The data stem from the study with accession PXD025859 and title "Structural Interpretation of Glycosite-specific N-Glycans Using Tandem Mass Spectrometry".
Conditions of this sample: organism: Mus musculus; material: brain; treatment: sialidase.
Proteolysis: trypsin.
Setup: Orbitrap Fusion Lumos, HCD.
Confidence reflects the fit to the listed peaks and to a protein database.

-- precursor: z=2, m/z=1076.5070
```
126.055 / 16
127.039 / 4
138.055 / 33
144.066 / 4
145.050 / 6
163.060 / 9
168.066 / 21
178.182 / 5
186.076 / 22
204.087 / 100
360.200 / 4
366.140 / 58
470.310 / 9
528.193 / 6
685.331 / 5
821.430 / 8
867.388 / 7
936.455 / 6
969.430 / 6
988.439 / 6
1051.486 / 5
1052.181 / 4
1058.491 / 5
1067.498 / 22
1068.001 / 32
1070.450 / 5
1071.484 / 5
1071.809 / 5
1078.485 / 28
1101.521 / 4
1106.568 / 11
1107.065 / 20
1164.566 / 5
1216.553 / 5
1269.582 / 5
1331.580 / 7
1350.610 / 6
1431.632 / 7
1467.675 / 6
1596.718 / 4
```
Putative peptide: LTGFHETSN[Deamidated]IN[Deamidated]DFSAGVANR (high)
Mods: deamidation on N9 and deamidation on N11 | Elemental formula: C92H138N26O34 | Matched intensity: 25% | Bonds covered: 9 of 19 | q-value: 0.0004 | Precursor neutral mass: 2150.999 Da
Peaks accounted for: {"y3+": 360.20, "b6+": 685.33, "y8+": 821.43, "y16++": 867.39, "y9+": 936.46, "y18++": 969.43, "b9+": 988.44, "y10+": 1051.49, "prec-H2O++": 1067.50, "prec-H2O++ 13C": 1068.00, "b10+": 1101.52, "y11+": 1164.57, "b11+": 1216.55, "b12+": 1331.58, "y14+": 1467.68, "y15+": 1596.72}